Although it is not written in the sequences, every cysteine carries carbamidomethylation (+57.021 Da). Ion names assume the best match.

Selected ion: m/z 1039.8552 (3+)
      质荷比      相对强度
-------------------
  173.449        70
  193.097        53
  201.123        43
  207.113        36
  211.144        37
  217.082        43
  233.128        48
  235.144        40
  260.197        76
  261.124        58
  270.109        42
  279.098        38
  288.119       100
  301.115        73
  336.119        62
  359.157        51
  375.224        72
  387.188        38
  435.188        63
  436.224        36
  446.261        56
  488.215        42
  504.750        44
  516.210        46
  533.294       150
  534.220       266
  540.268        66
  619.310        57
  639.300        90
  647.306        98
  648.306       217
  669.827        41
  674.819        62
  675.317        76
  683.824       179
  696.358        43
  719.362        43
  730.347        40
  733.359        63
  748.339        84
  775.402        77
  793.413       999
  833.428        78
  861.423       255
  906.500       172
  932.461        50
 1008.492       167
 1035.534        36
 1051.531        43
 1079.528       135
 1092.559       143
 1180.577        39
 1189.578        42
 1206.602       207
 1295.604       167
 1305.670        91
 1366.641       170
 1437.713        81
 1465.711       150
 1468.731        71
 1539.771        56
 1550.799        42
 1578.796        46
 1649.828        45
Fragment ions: 211.144 = internal-IP; 217.082 = internal-DT; 233.128 = internal-PY-CO; 260.197 = y2+; 261.124 = internal-PY; 270.109 = internal-ATD-H2O; 288.119 = internal-ATD; 301.115 = internal-NGE; 359.157 = internal-ATDA; 375.224 = y3+; 387.188 = internal-TDAV; 435.188 = internal-FATD; 446.261 = y4+; 504.750 = b8++; 533.294 = y5+; 534.220 = internal-PYSAD; 540.268 = b9++; 639.300 = b11-H2O++; 647.306 = internal-PYSADL; 648.306 = b11++; 674.819 = b12-H2O++; 675.317 = b12-NH3++; 683.824 = b12++; 696.358 = y6+; 733.359 = b13++; 748.339 = b6+; 775.402 = y7-H2O+; 793.413 = y7+; 833.428 = a7+; 861.423 = b7+; 906.500 = y8+; 1008.492 = b8+; 1035.534 = y9+; 1051.531 = a9+; 1079.528 = b9+; 1092.559 = y10+; 1180.577 = b10+; 1189.578 = y11-NH3+; 1206.602 = y11+; 1295.604 = b11+; 1305.670 = y12+; 1366.641 = b12+; 1437.713 = a13+; 1465.711 = b13+; 1468.731 = y13+; 1539.771 = y14+; 1550.799 = a14+; 1578.796 = b14+; 1649.828 = b15+
Proposed peptide: FNRDTNIFATDAVIAYVNGEIPYSADLK - 99%
Modified residues: none
Calculated monoisotopic mass: 3116.5455 Da
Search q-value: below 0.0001
Protein match: MORN repeat protein (HMPREF0397_1393, D5RDV8)
Measured neutral mass: 3116.544 Da

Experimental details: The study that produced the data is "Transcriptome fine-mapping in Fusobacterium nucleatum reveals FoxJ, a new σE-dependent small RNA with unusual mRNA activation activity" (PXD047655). The sample was taken from Fusobacterium nucleatum subsp. nucleatum ATCC 23726. Conditions of this sample: strain: ATCC 23726; material: cells; genome: NZ_CP028109.1. Proteolysis: trypsin. Which instrument and fragmentation? Orbitrap Fusion and HCD.